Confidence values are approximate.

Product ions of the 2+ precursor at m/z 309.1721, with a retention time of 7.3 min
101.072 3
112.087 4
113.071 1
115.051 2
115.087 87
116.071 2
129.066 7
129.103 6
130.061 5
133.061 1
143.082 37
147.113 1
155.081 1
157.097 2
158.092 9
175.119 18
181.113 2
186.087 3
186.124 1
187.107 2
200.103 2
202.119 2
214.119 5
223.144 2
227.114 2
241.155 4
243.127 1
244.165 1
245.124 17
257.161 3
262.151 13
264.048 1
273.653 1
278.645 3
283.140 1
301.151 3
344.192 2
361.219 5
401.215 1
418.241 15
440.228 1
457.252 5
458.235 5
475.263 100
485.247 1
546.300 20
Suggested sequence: AAGGVSR
Confidence: 99%
Modified residues: none
Formula: C24H44N10O9
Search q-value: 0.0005
Measured neutral mass: 616.330 Da
Stretches of unproven order: none
Fragment matches:
475.263: y5
115.087: a2
143.082: b2
546.300: y6
175.119: y1
245.124: y2-NH3
418.241: y4
262.151: y2
158.092: y1-NH3
129.066: int. AG
129.103: int. GV-CO
214.119: int. GGV
458.235: y5-NH3
457.252: y5-H2O
361.219: y3
112.087: imm(R-NH3)
301.151: int. GGVS
101.072: int. AG-CO
186.087: int. AGG
157.097: int. GV
187.107: int. VS
200.103: b3
344.192: y3-NH3
115.051: int. GG
273.653: y6++
401.215: y4-NH3

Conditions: The enzyme used for digestion was trypsin. Acquired on Q Exactive HF with HCD.